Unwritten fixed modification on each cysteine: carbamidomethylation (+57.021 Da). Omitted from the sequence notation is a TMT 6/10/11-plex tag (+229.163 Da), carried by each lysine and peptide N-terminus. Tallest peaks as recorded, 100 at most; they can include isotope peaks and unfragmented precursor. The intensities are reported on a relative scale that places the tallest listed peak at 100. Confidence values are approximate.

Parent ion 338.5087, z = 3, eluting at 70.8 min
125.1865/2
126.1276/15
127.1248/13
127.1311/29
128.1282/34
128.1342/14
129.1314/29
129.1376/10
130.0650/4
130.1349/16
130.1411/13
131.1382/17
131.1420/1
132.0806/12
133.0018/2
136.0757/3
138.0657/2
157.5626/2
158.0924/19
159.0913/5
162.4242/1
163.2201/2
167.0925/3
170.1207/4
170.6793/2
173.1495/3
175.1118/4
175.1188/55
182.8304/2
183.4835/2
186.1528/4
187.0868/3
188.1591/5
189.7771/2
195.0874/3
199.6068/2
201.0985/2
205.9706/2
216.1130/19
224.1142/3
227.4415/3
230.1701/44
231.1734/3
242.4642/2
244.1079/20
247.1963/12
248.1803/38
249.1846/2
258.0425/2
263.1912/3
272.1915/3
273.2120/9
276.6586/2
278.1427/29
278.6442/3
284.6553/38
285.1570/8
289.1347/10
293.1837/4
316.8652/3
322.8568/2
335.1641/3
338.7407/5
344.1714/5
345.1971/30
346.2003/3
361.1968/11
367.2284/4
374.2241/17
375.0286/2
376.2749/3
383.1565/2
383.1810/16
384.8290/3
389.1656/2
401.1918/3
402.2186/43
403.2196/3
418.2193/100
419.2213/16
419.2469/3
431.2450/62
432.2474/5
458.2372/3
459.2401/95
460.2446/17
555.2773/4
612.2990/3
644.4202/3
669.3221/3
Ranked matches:
* N[+0.9840]GGHGWR	99%
Elemental formula: C41[13C]4H65N14[15N]O12; Monoisotopic mass: 1012.5042 Da; Precursor mass error: +0.1 ppm; Explained intensity: 76%; Bond coverage: 6 of 6; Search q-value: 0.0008; Protein match: Nephronectin (NPNT, Q6UXI9); Protein positions: 515-521; Taxon: Homo sapiens; Observed mass: 1012.504 Da; Order not shown by the fragments: none
Fragment matches: 175.1188 y1 | 361.1968 y2 | 418.2193 y3 | 555.2773 y4 | 278.1427 y4^2 | 612.2990 y5 | 669.3221 y6 | 335.1641 y6^2 | 345.1971 b1 | 402.2186 b2 | 459.2401 b3 | 158.0924 y1-NH3 | 344.1714 y2-NH3 | 401.1918 y3-NH3 | 201.0985 y3-NH3^2 | 374.2241 a2 | 431.2450 a3 | 167.0925 GH-CO internal | 195.0874 GH internal | 216.1130 GW-CO internal | 244.1079 GW internal | 159.0913 Imm-W | 230.1701 tag ion | 126.1276 tag reporter | 127.1248 tag reporter | 127.1311 tag reporter | 128.1282 tag reporter | 128.1342 tag reporter | 129.1314 tag reporter | 129.1376 tag reporter | 130.1349 tag reporter | 130.1411 tag reporter | 131.1382 tag reporter | 131.1420 tag reporter | 231.1734 tag ion+i | 278.6442 y4^2+i | 346.2003 b1+i | 403.2196 b2+i | 419.2213 y3+i | 432.2474 a3+i | 460.2446 b3+i

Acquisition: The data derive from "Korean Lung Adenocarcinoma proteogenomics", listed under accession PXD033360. This one is from Homo sapiens. Sample details: material: lung tissue; clinical group: never-smoker lung adenocarcinoma without EGFR or ALK alteration; extract: tryptic peptides, high-pH reversed-phase fraction, global proteome; fraction: 23. Protease used: trypsin. Acquired on Q Exactive with HCD.